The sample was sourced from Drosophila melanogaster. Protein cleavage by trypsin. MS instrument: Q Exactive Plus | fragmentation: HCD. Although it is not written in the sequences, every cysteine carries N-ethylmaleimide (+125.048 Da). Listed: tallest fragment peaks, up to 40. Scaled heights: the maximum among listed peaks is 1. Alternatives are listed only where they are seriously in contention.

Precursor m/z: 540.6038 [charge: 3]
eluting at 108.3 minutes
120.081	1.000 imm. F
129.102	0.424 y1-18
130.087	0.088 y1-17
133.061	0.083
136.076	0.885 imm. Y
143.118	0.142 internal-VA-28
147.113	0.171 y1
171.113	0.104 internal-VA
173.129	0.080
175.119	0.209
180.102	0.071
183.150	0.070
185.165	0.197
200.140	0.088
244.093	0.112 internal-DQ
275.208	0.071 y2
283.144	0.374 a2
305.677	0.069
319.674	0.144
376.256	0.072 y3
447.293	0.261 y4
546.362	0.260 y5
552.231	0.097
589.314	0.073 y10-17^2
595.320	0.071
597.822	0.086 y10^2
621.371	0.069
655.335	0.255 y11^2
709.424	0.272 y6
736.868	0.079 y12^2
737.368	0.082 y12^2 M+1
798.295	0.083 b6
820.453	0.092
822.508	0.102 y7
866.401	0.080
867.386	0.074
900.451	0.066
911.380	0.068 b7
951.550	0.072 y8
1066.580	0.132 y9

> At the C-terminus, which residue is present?
The residue is lysine (K).

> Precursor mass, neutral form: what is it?
Computed: 1618.790 Da. Method: (m/z − 1.00728) × 3.

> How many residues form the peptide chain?
Its length is 13 residues.

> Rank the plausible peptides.
FYDQDELYVATKK, confident